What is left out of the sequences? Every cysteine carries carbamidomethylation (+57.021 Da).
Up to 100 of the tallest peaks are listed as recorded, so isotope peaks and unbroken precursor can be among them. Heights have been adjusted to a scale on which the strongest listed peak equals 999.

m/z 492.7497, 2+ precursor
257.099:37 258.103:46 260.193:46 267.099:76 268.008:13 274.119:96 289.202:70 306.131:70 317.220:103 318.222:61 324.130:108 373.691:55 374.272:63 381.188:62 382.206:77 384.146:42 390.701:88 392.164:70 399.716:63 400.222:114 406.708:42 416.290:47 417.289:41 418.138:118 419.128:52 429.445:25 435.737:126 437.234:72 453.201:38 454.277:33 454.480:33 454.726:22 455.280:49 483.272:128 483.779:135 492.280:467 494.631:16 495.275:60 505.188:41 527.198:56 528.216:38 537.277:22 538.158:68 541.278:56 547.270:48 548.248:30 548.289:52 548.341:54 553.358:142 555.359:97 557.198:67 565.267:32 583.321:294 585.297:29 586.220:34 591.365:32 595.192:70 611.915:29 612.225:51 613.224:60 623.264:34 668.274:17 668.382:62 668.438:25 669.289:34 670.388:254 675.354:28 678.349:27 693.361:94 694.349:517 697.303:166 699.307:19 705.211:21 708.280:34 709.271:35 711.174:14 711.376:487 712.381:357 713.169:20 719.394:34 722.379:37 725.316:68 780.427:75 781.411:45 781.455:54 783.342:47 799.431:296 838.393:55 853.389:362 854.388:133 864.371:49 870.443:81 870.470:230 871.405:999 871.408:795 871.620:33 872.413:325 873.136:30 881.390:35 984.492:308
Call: ICQEHGIK
Confidence in the match: confident, 99%
Not ruled out: none
Modified residues: only the fixed ones
Precursor mass error: -1.0 ppm
Explained intensity: 43%
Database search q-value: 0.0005
Residues the ladder does not order: none
Marked peaks: 260.19 y2, 274.12 b2, 317.22 y3, 324.13 int(EHG), 418.14 int(CQE), 454.28 y4, 583.32 y5, 668.27 b5, 693.36 y6-H2O, 694.35 y6-NH3, 697.30 a6, 708.28 b6-NH3, 711.38 y6, 712.38 y6 M+1, 725.32 b6, 838.39 b7, 853.39 y7-H2O, 854.39 y7-H2O M+1, 871.41 y7, 872.41 y7 M+1, 984.49 prec

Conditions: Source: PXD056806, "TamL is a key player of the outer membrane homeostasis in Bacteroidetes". Organism: Flavobacterium johnsoniae. Recorded for this sample: medium: CYE medium. Protease for the digest: trypsin. Measurements were performed with timsTOF Pro as the instrument.